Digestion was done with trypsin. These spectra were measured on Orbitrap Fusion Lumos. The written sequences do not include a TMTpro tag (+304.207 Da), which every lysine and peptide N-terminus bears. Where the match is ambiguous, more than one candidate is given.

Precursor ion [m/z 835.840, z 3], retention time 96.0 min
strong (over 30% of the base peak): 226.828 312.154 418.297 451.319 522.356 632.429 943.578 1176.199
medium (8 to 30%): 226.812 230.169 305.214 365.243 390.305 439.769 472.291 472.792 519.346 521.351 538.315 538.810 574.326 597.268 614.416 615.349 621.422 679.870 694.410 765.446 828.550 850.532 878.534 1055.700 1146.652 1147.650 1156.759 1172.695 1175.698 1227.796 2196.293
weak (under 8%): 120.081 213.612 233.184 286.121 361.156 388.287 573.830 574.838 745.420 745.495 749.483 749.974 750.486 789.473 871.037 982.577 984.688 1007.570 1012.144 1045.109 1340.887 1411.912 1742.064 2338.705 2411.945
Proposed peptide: IFEALESALATATKK, 99%
Mods: only the fixed ones
Calculated mass: 2504.5036 Da
Assignments: 120.081 (immonium F) | 305.214 (intact tag) | 390.305 (a1) | 418.297 (b1) | 451.319 (y1) | 519.346 (y4-H2O 2+) | 694.410 (b3) | 749.974 (y9 2+) | 765.446 (b4) | 871.037 (y11 2+) | 878.534 (b5) | 1007.570 (b6) | 1055.700 (y4) | 1147.650 (b8-H2O) | 1156.759 (y5) | 1227.796 (y6) | 1340.887 (y7) | 1411.912 (y8)
Looks chimeric with: LTIPVDMATEFMTQVAK (3+), giving 522.356 (y2) | 621.422 (y3) | 632.429 (b3) | 749.483 (y4) | 828.550 (b5) | 850.532 (y5) | 943.578 (b6)